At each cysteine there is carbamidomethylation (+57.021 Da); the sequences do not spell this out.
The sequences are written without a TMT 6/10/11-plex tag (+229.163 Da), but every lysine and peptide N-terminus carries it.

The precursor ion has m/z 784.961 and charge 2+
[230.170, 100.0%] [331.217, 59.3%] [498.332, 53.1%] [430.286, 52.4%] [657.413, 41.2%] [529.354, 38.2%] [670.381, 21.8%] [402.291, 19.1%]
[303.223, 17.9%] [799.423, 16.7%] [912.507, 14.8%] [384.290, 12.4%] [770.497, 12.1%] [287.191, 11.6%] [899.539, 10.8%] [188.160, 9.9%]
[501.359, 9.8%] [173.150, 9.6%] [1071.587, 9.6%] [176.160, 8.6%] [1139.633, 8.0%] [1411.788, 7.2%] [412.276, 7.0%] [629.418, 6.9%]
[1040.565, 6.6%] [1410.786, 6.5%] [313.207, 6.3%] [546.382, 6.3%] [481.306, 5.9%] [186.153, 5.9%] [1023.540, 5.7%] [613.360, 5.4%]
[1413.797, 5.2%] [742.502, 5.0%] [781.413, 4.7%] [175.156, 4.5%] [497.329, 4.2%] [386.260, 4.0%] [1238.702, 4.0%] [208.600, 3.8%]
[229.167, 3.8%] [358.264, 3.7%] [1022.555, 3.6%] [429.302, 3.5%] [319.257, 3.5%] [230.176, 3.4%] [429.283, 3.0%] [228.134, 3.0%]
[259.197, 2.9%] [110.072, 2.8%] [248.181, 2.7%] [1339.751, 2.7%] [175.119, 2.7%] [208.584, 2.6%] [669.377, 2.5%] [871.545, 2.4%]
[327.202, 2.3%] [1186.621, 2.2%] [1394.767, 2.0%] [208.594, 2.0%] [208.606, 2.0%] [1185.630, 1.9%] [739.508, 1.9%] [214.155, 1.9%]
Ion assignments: 175.119 = y1, 529.354 = y4, 657.413 = y5, 770.497 = y6, 799.423 = b5, 912.507 = b6, 1040.565 = b7, 781.413 = b5-H2O, 1022.555 = b7-H2O, 1023.540 = b7-NH3, 230.170 = whole tag
Leading candidate: FAFGFLQQLLR (40%)
Measured neutral mass: 1567.907 Da

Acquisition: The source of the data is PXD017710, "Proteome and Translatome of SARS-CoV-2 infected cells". Organism(s): Homo sapiens. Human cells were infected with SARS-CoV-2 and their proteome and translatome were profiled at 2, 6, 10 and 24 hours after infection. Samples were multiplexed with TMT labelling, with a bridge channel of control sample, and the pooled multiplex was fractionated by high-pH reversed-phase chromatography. Sample conditions: run type: fraction series; material: cells; fraction: 3. Enzyme used for proteolysis: trypsin. Precursors were fragmented using HCD; instrument: Q Exactive HF.